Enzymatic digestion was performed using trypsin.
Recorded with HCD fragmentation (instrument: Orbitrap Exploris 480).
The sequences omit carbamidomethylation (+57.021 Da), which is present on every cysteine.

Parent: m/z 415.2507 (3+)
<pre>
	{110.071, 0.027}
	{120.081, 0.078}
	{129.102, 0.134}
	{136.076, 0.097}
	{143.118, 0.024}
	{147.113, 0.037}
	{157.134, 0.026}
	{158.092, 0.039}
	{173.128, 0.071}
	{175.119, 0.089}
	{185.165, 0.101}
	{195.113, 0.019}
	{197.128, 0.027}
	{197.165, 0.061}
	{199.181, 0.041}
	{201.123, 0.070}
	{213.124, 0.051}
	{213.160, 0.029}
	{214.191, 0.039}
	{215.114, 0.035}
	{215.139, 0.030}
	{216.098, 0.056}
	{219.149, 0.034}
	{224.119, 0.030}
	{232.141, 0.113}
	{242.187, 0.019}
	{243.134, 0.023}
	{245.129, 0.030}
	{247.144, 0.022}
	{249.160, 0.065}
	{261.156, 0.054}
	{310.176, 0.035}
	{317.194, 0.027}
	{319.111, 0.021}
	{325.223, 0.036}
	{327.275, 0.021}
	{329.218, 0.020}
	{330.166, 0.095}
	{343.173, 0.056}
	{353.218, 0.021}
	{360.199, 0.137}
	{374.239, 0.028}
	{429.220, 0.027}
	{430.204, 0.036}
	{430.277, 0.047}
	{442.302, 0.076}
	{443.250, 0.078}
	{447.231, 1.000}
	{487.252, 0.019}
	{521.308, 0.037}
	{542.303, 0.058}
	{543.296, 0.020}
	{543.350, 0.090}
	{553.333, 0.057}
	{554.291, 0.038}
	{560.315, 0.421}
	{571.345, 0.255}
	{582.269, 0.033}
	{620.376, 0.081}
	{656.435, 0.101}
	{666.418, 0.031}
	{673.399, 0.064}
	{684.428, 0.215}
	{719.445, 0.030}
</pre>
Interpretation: KISLEILSQGR, probability 0.75; or KISLELLSQGR, probability 0.20
Annotated peaks for the leading candidate: {"175.119": "y1", "232.141": "y2", "360.199": "y3", "447.231": "y4", "224.119": "y4^2", "560.315": "y5", "673.399": "y6", "242.187": "b2", "329.218": "b3", "442.302": "b4", "571.345": "b5", "684.428": "b6", "158.092": "y1-NH3", "215.114": "y2-NH3", "343.173": "y3-NH3", "429.220": "y4-H2O", "430.204": "y4-NH3", "542.303": "y5-H2O", "553.333": "b5-H2O", "666.418": "b6-H2O", "214.191": "a2", "543.350": "a5", "656.435": "a6", "173.128": "IS-CO internal", "201.123": "IS internal", "215.139": "LE-CO internal", "216.098": "SQ internal", "243.134": "LE internal", "330.166": "SLE internal", "443.250": "ISLE internal"}